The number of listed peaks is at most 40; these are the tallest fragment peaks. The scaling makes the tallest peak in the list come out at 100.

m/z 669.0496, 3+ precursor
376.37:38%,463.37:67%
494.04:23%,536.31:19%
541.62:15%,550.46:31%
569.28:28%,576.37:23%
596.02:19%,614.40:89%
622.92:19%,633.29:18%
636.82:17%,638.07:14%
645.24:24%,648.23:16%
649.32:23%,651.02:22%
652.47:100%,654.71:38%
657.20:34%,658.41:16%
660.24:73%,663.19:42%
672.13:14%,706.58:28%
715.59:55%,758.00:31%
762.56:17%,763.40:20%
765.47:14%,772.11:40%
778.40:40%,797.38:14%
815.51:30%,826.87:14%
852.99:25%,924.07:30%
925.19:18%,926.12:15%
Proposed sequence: (tmt)-LRAEEASLQDSLSK(tmt)
Match confidence: high
Formula: C80[13C]8H151N21[15N]2O29
Precursor error: +0.6 ppm
Intensity explained: 39%
Cleavages seen: 7 of 13
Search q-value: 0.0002
Observed mass: 2004.127 Da
Peaks accounted for: {"y(1)": 376.37, "y(2)": 463.37, "y(3)": 576.37, "y(5)": 778.40, "b(7)++": 494.04, "b(8)++": 550.46, "b(9)++": 614.40, "b(10)++": 672.13, "b(11)++": 715.59, "b(12)++": 772.11, "b(13)++": 815.51, "b(11)-H2O++": 706.58}

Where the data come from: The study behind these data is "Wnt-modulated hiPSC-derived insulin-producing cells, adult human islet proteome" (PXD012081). The analysed material came from Homo sapiens. Sample conditions: run type: fraction series; material: hiPSC-derived pancreatic endocrine cells and adult pancreatic islets (mixed in TMT pool); extract: basic pH reversed-phase peptide fraction. The protein sample was treated with trypsin for digestion. The fragmentation method was CID, and the measurements were made on Orbitrap Fusion. Low-resolution MS/MS; allow 0.5 m/z on fragment masses.